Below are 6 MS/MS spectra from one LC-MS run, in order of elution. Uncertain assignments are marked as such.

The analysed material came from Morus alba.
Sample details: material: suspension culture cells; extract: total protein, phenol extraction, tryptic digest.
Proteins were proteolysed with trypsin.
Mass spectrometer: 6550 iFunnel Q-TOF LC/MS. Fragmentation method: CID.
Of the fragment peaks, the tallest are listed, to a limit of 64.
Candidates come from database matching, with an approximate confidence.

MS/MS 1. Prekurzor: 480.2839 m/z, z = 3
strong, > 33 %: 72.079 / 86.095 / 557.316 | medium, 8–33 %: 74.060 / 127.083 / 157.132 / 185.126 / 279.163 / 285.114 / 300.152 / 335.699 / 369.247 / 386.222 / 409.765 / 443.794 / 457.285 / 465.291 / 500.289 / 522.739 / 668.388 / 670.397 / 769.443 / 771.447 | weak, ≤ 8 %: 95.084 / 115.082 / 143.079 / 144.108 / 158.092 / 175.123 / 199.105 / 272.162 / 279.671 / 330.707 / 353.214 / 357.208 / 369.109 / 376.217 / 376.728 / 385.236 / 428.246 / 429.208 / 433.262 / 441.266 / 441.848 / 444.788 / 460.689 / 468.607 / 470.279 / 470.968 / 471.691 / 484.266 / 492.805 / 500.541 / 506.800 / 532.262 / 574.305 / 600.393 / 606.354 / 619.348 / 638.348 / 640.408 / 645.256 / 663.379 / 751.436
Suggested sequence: LADLVGVTLGPK(+43.01)GR
Certainty: highly likely
Chemical formula: C63H111N19O19 | Calculated monoisotopic mass: 1437.8304 Da | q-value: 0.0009
Fragment assignments:
72.079 V immonium
74.060 T immonium
86.095 L/I immonium
157.132 a2
158.092 y1-NH3
185.126 b2
272.162 a3
279.163 y5++
300.152 b3
335.699 y6++
357.208 int(VGVT)
369.247 int(LVGV)
386.222 y7++
500.289 y4
557.316 y5
619.348 y12-NH3++
663.379 y13++
668.388 b7
670.397 y6
751.436 b8-H2O
769.443 b8
771.447 y7

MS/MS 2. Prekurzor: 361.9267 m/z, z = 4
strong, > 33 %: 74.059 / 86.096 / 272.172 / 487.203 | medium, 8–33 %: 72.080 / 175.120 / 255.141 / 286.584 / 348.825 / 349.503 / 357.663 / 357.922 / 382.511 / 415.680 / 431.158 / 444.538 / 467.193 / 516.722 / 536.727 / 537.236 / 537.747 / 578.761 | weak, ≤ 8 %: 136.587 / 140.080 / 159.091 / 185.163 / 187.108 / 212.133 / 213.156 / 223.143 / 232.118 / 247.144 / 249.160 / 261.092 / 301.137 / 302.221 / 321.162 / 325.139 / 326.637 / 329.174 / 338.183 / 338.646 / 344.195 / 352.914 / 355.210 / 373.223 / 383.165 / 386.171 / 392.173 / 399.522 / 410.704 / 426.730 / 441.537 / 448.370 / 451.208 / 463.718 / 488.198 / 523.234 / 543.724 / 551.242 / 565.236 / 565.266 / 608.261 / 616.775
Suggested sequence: unassigned

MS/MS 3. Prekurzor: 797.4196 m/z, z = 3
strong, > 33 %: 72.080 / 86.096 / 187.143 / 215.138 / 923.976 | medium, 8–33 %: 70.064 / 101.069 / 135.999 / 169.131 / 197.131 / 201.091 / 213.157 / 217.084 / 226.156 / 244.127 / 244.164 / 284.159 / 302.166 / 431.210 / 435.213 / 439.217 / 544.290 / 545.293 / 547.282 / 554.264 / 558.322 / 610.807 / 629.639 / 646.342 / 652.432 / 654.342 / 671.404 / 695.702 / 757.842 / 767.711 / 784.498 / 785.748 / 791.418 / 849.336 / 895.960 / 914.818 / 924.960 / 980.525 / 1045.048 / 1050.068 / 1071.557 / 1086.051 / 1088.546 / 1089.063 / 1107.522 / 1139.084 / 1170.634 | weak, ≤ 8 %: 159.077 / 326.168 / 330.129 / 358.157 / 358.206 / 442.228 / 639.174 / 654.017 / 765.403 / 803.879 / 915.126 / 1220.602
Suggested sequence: LTSEIGEQVQIVGDDLLVTNPK and a sodium ion in place of a proton (+21.982 Da), position not fixed by the fragments
Certainty: highly likely
Fragment assignments:
70.064 P immonium
72.080 V immonium
86.096 L/I immonium
101.069 Q immonium
187.143 a2
197.131 b2-H2O
213.157 int(IV)
215.138 b2
244.164 y2
284.159 b3-H2O
302.166 b3
358.206 y3
431.210 b4
442.228 y4-NH3
544.290 b5
558.322 y5
671.404 y6
784.498 y7
791.418 parent-H2O+++
923.976 y17++
980.525 y18++
1045.048 y19++
1071.557 y10
1088.546 y20++
1107.522 b10
1139.084 y21++
1170.634 y11
1220.602 b11

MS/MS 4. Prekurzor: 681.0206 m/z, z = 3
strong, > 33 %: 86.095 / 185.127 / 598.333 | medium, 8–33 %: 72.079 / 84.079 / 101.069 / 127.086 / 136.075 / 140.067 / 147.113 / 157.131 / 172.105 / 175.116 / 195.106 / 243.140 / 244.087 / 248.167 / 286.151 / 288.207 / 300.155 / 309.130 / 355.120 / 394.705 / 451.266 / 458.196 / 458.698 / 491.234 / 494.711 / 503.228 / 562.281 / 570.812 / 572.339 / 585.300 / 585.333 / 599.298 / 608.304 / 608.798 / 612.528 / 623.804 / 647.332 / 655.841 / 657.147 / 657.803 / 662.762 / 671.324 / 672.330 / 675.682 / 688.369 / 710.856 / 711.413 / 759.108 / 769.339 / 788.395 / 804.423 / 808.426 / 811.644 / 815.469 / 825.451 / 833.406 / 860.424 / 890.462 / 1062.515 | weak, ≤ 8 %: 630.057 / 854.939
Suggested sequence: LADFGVQGADAK(+43.01)NIFYLR
Certainty: highly likely
Chemical formula: C93H141N25O27 | Calculated monoisotopic mass: 2040.0429 Da | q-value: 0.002
Fragment assignments:
72.079 V immonium
86.095 L/I immonium
101.069 Q immonium
136.075 Y immonium
157.131 a2
175.116 y1
185.127 b2
286.151 int(K(+43.01)N)
288.207 y2
300.155 b3
451.266 y3
585.300 b6-H2O
598.333 y4
608.798 b12++
647.332 y11-NH3++
655.841 y11++
710.856 y12-H2O++
711.413 y5
788.395 b8
808.426 y6-NH3
825.451 y6

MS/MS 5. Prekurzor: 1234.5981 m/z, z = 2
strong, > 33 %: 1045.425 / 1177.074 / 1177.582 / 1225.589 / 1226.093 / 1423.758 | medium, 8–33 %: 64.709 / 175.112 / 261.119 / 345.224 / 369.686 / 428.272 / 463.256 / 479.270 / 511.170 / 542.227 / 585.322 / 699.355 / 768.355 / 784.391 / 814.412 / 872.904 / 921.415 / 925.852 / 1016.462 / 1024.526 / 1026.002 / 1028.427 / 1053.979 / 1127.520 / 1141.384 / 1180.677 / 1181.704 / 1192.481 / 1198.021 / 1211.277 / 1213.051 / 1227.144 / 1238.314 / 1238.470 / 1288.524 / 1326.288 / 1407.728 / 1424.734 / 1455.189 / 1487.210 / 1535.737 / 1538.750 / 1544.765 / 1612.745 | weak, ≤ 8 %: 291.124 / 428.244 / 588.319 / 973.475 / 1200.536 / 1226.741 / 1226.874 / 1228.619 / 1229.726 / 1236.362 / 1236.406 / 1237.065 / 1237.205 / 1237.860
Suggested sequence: no confident match

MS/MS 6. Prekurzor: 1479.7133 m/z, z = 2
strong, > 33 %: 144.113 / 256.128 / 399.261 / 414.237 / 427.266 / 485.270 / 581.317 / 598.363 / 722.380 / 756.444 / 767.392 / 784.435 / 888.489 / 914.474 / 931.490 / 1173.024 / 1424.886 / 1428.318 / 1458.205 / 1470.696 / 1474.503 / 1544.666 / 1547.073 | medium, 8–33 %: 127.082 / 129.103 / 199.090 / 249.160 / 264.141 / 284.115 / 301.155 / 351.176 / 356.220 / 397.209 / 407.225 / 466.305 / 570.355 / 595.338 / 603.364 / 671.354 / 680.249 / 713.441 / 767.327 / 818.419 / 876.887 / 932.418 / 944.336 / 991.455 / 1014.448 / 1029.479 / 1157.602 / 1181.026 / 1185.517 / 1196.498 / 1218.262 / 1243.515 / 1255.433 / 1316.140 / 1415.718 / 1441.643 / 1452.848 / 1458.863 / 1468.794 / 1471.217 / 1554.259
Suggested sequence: K(+43.01)EIALWFPEGTVNWQSNAHPWIYE
Certainty: about even
Fragment assignments:
144.113 a1
301.155 b2
397.209 b3-NH3
414.237 b3
485.270 b4
598.363 b5
756.444 a6
784.435 b6
914.474 b7-NH3
931.490 b7
1014.448 y17++
1029.479 y8
1157.602 b9
1181.026 y19++
1316.140 b22-NH3++
1470.696 parent-H2O++
1471.217 parent-NH3++
1544.666 y12